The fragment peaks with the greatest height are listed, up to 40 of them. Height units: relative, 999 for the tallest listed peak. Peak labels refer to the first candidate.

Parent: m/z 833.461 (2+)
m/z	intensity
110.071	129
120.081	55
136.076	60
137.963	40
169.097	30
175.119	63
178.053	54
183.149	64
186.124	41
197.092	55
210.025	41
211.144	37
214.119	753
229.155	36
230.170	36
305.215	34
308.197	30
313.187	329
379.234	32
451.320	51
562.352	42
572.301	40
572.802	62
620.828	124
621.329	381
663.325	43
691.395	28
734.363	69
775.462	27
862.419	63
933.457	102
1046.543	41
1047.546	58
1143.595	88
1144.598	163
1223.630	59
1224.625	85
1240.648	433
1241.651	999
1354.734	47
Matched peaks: 175.119 is y1 +R | 663.325 is y5 | 734.363 is y6 +A | 862.419 is y7 +Q | 933.457 is y8 +A | 1046.543 is y9 +L | 1143.595 is y10 +P | 572.301 is y10^2 | 1240.648 is y11 +P | 620.828 is y11^2 | 214.119 is b2 +VN | 313.187 is b3 +V | 1223.630 is y11-NH3 | 197.092 is b2-NH3 | 186.124 is a2 | 183.149 is int(IP-CO) | 211.144 is int(IP) | 308.197 is int(IPP) | 379.234 is int(PPLA) | 1224.625 is y11-NH3 isotope
Sequence: VNVIPPLAQATINC(cam)R
Reliability: confident
Modifications: carbamidomethylation on C14 | Molecular formula: C72H124N22O21S | Backbone bonds with an ion: 10 of 14 | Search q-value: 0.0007 | Protein's organism: Mus musculus | Measured neutral mass: 1664.907 Da | Residues the ladder does not order: V1-N2, T11-C14

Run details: Species in the dataset: Acyrthosiphon pisum and Mus musculus. The sample: material: tissue membrane protein fraction (pooled TMT mix of six tissues); tmt channels: kidney, heart, brain, liver, brown adipose tissue, white adipose tissue (2 replicates each), tissue mixture; extract: SDC-ACE enriched de-palmitoylated peptides; method: TMTpro labelling, high pH RP fractionation, Orbitrap Exploris 480, HCD; fraction: high pH fraction 04. Proteolysis was carried out with trypsin. Fragmentation mode: HCD.